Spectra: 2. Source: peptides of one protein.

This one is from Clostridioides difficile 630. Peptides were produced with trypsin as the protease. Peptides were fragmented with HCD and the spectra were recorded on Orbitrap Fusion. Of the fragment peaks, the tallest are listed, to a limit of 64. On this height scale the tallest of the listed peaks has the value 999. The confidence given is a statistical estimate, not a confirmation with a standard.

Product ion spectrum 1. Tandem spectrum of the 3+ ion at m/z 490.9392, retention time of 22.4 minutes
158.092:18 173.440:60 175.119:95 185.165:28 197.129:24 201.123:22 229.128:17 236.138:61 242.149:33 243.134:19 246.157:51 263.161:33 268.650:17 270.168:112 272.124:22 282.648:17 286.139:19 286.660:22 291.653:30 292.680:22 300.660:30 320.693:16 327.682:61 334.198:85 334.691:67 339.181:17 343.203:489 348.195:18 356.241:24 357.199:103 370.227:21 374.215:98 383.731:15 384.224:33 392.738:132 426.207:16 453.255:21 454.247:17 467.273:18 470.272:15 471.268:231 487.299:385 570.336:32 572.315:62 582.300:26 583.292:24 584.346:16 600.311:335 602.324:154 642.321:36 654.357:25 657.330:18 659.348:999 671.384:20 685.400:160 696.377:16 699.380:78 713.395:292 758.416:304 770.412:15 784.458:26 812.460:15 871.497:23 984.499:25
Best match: RKADELVGDLQAR (confident)
Ion assignments:
158.092 18 y1-NH3
173.440 60 ?
175.119 95 y1
185.165 28 ?
197.129 24 ?
201.123 22 ?
229.128 17 y2-NH3
236.138 61 b4(2+)
242.149 33 int. LQ
243.134 19 int. EL
246.157 51 y2
263.161 33 ?
268.650 17 ?
270.168 112 ?
272.124 22 int. VGD
282.648 17 ?
286.139 19 int. GDL
286.660 22 ?
291.653 30 b5-H2O(2+)
292.680 22 ?
300.660 30 b5(2+)
320.693 16 ?
327.682 61 ?
334.198 85 ?
334.691 67 ?
339.181 17 ?
343.203 489 ?
348.195 18 b6-H2O(2+)
356.241 24 b3
357.199 103 b6(2+)
370.227 21 ?
374.215 98 y3
383.731 15 ?
384.224 33 ?
392.738 132 ?
426.207 16 ?
453.255 21 b4-H2O
454.247 17 ?
467.273 18 ?
470.272 15 y4-NH3
471.268 231 b4
487.299 385 y4
570.336 32 ?
572.315 62 a5
582.300 26 b5-H2O
583.292 24 ?
584.346 16 ?
600.311 335 b5
602.324 154 y5
642.321 36 y6-NH3
654.357 25 ?
657.330 18 ?
659.348 999 y6
671.384 20 ?
685.400 160 a6
696.377 16 ?
699.380 78 ?
713.395 292 b6
758.416 304 y7
770.412 15 ?
784.458 26 ?
812.460 15 b7
871.497 23 y8
984.499 25 ?

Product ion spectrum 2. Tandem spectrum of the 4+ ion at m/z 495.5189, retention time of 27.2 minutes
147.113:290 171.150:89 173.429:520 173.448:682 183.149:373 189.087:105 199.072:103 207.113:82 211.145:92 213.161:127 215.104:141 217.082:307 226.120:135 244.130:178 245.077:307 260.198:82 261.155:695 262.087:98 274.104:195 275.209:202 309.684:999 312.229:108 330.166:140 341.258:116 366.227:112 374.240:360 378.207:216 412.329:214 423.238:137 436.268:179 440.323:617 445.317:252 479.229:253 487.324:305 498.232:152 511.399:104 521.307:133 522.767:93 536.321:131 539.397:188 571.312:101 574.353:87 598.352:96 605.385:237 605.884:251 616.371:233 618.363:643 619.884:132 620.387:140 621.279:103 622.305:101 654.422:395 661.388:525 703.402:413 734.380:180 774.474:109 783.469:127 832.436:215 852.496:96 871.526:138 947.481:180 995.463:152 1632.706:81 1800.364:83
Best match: M[+15.9949]NITKFEDLPISEGIKK (confident)
Ion assignments:
147.113 290 y1
171.150 89 ?
173.429 520 ?
173.448 682 ?
183.149 373 ?
189.087 105 ?
199.072 103 ?
207.113 82 ?
211.145 92 ?
213.161 127 ?
215.104 141 ?
217.082 307 ?
226.120 135 ?
244.130 178 ?
245.077 307 ?
260.198 82 ?
261.155 695 ?
262.087 98 b2
274.104 195 ?
275.209 202 y2
309.684 999 ?
312.229 108 ?
330.166 140 ?
341.258 116 ?
366.227 112 ?
374.240 360 ?
378.207 216 ?
412.329 214 ?
423.238 137 ?
436.268 179 y8(2+)
440.323 617 ?
445.317 252 y4
479.229 253 ?
487.324 305 ?
498.232 152 b8(2+)
511.399 104 ?
521.307 133 ?
522.767 93 ?
536.321 131 ?
539.397 188 ?
571.312 101 ?
574.353 87 y5
598.352 96 ?
605.385 237 ?
605.884 251 ?
616.371 233 ?
618.363 643 ?
619.884 132 ?
620.387 140 ?
621.279 103 ?
622.305 101 ?
654.422 395 ?
661.388 525 y6
703.402 413 ?
734.380 180 ?
774.474 109 y7
783.469 127 ?
832.436 215 ?
852.496 96 ?
871.526 138 y8
947.481 180 ?
995.463 152 b8
1632.706 81 ?
1800.364 83 ?

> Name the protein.
ATP-dependent RNA helicase CshA (CD630_07610, Q189V7).

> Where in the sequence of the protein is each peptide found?
MNITKFEDLPISEGIKK (1-17), RKADELVGDLQAR (254-266).

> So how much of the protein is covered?
Of 537 residues, they cover 30 (6%).